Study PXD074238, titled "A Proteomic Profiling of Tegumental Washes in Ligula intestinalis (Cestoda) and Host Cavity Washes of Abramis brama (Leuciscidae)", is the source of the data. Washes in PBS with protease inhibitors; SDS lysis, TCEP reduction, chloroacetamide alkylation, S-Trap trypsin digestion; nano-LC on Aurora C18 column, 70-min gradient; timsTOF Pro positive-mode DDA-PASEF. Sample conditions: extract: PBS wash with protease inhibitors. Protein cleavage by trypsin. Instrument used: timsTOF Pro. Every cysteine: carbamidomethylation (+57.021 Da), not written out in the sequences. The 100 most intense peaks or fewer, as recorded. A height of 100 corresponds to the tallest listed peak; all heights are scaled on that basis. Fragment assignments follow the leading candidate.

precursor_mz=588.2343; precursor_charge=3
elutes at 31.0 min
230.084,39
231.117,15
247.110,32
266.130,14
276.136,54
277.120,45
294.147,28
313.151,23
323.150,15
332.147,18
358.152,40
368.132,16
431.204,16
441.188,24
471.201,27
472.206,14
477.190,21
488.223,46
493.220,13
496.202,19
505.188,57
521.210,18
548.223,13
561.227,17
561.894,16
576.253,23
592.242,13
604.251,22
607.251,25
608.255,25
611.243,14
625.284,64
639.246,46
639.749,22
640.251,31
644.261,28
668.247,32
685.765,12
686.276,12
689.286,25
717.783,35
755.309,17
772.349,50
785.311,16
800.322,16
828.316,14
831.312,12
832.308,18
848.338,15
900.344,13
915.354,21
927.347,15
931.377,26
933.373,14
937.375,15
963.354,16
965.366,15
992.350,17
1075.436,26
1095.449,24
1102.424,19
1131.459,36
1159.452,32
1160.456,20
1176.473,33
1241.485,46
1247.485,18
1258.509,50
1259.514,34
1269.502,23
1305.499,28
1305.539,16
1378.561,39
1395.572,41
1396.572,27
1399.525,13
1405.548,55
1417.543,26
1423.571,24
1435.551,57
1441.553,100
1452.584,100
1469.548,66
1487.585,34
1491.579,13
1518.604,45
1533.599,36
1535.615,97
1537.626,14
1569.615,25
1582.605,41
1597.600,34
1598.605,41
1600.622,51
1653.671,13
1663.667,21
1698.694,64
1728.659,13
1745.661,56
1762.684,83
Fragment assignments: 294.15: y2 +QF | 431.20: y3 +H | 488.22: y4 +G | 625.28: y5 +H | 313.15: y5^2+ | 772.35: y6 +F | 1095.45: y8 +YC | 548.22: y8^2+ | 1258.51: y9 +Y | 1395.57: y10 +H | 1452.58: y11 +G | 800.32: y12^2+ +M[+15.9949] | 368.13: b3 +YM[+15.9949]G | 505.19: b4 +H | 668.25: b5 +Y | 831.31: b6 +Y | 1469.55: b11 | 1597.60: b12 +Q | 276.14: y2-H2O | 277.12: y2-NH3 | 471.20: y4-NH3 | 915.35: y7-NH3 | 1241.49: y9-NH3 | 1378.56: y10-NH3 | 1435.55: y11-NH3 | 1582.61: y12-NH3 | 441.19: b4-CH4SO | 604.25: b5-CH4SO | 927.35: b7-CH4SO | 1405.55: b11-CH4SO | 477.19: a4 | 640.25: a5 | 1441.55: a11 | 1569.62: a12 | 1762.68: p | 332.15: internal HGH | 358.15: internal GHY | 472.21: y4-NH3 M+1 | 1259.51: y9 M+1 | 1396.57: y10 M+1 | 1598.61: b12 M+1
Interpretation: YM[+15.9949]GHYYCFHGHQF
Confidence in the match: 0.85
Runners-up: YMGH[+15.9949]YYCFHGHQF (0.15)
Modifications: oxidation on M2 | Molecular formula: C82H99N21O20S2 | Precursor error: -0.3 ppm | Matched intensity: 52% | Cleavages seen: 12 of 12 | Termini: one end was not made by the enzyme